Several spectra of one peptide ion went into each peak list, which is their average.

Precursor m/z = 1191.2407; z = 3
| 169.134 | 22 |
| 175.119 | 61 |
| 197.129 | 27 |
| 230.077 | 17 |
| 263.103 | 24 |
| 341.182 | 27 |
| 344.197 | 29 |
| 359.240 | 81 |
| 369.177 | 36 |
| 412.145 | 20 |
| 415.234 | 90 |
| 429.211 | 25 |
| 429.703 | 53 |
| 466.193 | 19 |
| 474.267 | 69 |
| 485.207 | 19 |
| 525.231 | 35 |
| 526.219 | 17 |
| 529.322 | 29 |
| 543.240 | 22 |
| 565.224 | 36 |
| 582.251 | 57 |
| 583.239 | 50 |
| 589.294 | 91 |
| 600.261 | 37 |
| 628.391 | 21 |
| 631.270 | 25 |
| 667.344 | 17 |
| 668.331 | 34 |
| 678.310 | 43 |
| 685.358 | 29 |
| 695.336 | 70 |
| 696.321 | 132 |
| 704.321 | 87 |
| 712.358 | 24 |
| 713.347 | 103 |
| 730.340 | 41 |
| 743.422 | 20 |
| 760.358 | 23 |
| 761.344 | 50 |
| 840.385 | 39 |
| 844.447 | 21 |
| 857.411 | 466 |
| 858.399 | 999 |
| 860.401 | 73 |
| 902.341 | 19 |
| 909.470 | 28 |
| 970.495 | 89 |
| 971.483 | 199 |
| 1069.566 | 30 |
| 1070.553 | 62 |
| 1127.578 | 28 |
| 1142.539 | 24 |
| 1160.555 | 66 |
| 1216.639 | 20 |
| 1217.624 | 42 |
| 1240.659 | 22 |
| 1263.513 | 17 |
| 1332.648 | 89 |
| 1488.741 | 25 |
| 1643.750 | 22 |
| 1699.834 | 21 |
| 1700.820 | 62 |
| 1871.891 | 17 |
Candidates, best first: {"EAN[Deamidated]NLGIPVFAIVDTNSDPDGVDFVIPGN[Deamidated]DDAIR": "70%", "EANN[Deamidated]LGIPVFAIVDTNSDPDGVDFVIPGN[Deamidated]DDAIR": "30%"}
These differ only in where the modification sits.
Protein's organism: Escherichia coli
Marked peaks (top candidate):
* 169.134 = internal PV-CO
* 175.119 = y1
* 197.129 = internal PV
* 230.077 = internal N[Deamidated]N
* 263.103 = internal DF
* 344.197 = internal PVF
* 359.240 = y3
* 369.177 = internal PDGV
* 412.145 = b4-H2O
* 415.234 = internal PVFA
* 429.703 = y8++
* 474.267 = y4
* 525.231 = b5-H2O
* 526.219 = b5-NH3
* 543.240 = b5
* 582.251 = b6-H2O
* 583.239 = b6-NH3
* 589.294 = y5
* 600.261 = b6
* 631.270 = internal PDGVDF
* 685.358 = a7
* 695.336 = b7-H2O
* 696.321 = b7-NH3
* 704.321 = y6
* 713.347 = b7
* 761.344 = y7
* 840.385 = y8-H2O
* 858.399 = y8
* 909.470 = b9
* 971.483 = y9
* 1070.553 = y10
* 1127.578 = b11
* 1217.624 = y11
* 1240.659 = b12
* 1332.648 = y12
* 1488.741 = y14
* 1700.820 = y16
* 1871.891 = b18

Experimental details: organism=Escherichia coli. Fragment ions were generated by HCD.